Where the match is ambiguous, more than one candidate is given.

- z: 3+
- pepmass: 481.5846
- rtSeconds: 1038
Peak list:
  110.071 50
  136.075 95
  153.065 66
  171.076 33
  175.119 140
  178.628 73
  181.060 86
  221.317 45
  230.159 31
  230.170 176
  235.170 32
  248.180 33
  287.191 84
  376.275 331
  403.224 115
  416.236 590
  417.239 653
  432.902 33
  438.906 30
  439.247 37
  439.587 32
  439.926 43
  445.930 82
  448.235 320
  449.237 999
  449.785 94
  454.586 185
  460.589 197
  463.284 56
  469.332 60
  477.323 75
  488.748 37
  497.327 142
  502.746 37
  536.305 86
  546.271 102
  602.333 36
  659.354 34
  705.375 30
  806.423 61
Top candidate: (tmt)-DNSITM(ox)C(cam)K(tmt), probability 0.90
Chemical formula: C53[13C]8H105N13[15N]2O20S2; Monoisotopic mass: 1441.7311 Da; Neutral mass: 1441.732 Da; Stretches of unproven order: D1-S3, T5-M6
Assignments: 230.170: intact tag; 376.275: y1; 417.239: y5-CH4SO++; 449.237: y5++; 536.305: y2; 546.271: b3; 659.354: b4

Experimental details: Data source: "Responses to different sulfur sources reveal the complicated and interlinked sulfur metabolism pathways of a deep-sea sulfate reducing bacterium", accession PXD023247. Biological source: Oceanidesulfovibrio marinus. Sample details: run type: fraction series; strain: CS1; material: cells. Protein cleavage by trypsin. Peptides were fragmented with HCD and the spectra were recorded on Q Exactive Plus.